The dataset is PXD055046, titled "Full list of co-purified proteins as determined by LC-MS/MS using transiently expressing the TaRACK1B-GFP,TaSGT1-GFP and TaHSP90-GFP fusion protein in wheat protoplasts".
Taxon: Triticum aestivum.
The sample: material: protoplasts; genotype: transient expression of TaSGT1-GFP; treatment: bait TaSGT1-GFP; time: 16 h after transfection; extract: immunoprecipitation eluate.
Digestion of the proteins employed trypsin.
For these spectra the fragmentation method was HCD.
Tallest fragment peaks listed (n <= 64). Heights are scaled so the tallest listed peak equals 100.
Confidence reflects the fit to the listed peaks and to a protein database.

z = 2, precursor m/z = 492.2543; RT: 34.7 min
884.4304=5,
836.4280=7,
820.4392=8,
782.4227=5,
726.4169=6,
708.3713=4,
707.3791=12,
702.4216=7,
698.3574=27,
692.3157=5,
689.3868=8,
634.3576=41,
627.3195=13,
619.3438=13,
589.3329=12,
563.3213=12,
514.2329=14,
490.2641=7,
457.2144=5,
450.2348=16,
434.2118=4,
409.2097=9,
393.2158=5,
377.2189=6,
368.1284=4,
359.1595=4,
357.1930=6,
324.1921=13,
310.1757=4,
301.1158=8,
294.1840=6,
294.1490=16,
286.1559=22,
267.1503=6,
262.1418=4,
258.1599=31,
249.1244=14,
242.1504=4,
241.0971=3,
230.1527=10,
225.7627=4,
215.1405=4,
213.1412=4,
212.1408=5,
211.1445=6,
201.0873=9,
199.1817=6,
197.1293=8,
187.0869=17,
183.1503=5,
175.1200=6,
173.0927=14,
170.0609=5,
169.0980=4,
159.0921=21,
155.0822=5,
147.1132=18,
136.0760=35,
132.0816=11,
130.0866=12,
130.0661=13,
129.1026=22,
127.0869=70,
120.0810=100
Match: VWALGYM(ox)K [uncertain] or VWAIGYM(ox)K [uncertain]
Measured neutral mass: 982.494 Da
Fragment annotation for the first candidate: 129.1026 -> y1-H2O, 130.0866 -> y1-NH3, 136.0760 -> immonium Y, 147.1132 -> y1, 159.0921 -> immonium W, 230.1527 -> y2-CH4SO, 242.1504 -> internal ALG, 258.1599 -> a2, 286.1559 -> b2, 294.1490 -> y2, 357.1930 -> b3, 368.1284 -> internal GYM(ox), 393.2158 -> y3-CH4SO, 434.2118 -> y7-NH3^2, 450.2348 -> y4-CH4SO, 457.2144 -> y3, 514.2329 -> y4, 563.3213 -> y5-CH4SO, 627.3195 -> y5, 634.3576 -> y6-CH4SO, 698.3574 -> y6, 820.4392 -> y7-CH4SO, 884.4304 -> y7